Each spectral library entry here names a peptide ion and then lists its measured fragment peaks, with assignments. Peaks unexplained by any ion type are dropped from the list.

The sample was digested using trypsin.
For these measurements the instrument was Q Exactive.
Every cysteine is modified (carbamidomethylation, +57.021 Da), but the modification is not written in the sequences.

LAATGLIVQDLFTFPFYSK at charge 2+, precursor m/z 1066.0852
  157.134(71) = a2+
  171.113(57) = int(GL)
  173.092(60) = int(AT)
  185.129(195) = b2+
  212.103(82) = int(ATG-H2O)
  217.134(77) = int(FP-CO)
  228.135(91) = int(VQ)
  229.117(70) = int(DL)
  230.113(58) = int(ATG)
  234.145(118) = y2+
  244.093(65) = int(QD)
  245.128(142) = int(FP)
  256.166(76) = b3+
  272.160(172) = int(TGL)
  284.197(122) = int(GLI)
  301.151(57) = int(AATG)
  339.202(52) = b4-H2O+
  341.218(55) = int(IVQ)
  343.160(58) = int(VQD)
  343.198(140) = int(ATGL)
  383.265(62) = int(GLIV)
  385.247(64) = int(TGLI)
  386.242(113) = a5+
  396.228(111) = b5-H2O+
  397.208(199) = y3+
  408.192(128) = int(PFY)
  414.236(244) = b5+
  495.224(57) = int(PFYS)
  499.326(159) = a6+
  509.310(192) = b6-H2O+
  527.321(300) = b6+
  544.275(54) = y4+
  622.395(65) = b7-H2O+
  623.317(54) = y5-H2O+
  640.406(68) = b7+
  641.330(1000) = y5+
  788.398(250) = y6+
  889.446(182) = y7+
  1036.512(136) = y8+
  1149.604(73) = y9+
  1150.613(91) = y9+ 13C
  1264.630(152) = y10+
  1375.671(92) = y11-NH3+
  1392.692(167) = y11+
  1491.752(303) = y12+
  1492.753(331) = y12+ 13C
  1604.837(131) = y13+
  1605.839(173) = y13+ 13C
Confidence: 99%